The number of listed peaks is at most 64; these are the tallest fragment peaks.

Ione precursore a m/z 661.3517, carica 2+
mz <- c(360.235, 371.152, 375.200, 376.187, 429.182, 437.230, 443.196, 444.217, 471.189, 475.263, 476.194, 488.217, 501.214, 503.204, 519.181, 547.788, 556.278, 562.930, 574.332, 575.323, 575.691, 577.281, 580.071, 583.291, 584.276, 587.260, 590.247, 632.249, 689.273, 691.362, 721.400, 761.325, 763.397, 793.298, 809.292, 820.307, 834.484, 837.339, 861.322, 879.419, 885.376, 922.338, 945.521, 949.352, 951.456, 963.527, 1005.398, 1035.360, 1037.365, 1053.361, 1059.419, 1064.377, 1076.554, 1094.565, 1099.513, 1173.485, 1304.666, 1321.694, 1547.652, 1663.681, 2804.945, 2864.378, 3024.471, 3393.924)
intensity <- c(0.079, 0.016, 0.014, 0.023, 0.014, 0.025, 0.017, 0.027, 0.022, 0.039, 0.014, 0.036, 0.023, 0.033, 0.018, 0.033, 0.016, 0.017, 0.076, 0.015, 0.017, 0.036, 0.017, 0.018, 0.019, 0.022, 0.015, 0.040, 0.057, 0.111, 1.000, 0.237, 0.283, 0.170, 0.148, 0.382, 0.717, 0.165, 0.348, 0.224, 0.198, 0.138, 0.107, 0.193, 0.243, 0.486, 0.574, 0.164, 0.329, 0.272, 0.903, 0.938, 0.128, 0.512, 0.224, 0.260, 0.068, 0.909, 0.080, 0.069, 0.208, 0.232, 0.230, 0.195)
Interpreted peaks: [(360.24, "y3"), (471.19, "b4-NH3"), (475.26, "y4"), (488.22, "b4"), (547.79, "y9 2+"), (574.33, "y5"), (583.29, "b5-H2O"), (584.28, "b5-NH3"), (721.40, "y6"), (834.48, "y7"), (945.52, "y8-H2O"), (963.53, "y8"), (1076.55, "y9-H2O"), (1094.57, "y9"), (1321.69, "parent")]
Putative peptide: LNMEIFVDKGR, 0.99
Mods: none; Mass error: +2.1 ppm; Bonds covered: 7 of 10; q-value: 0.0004; Protein: DNA-directed RNA polymerase subunit alpha (rpoA, Q18CI5); Species: Clostridioides difficile; Measured neutral mass: 1320.689 Da

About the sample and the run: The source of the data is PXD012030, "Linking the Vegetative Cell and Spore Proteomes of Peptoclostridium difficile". The sample analysed here came from Clostridioides difficile 630. Recorded for this sample: strain: 630; method: 15N metabolic labelling; ZIC-HILIC fractionation; nanoLC FT-ICR MS/MS. Proteolytic enzyme: trypsin.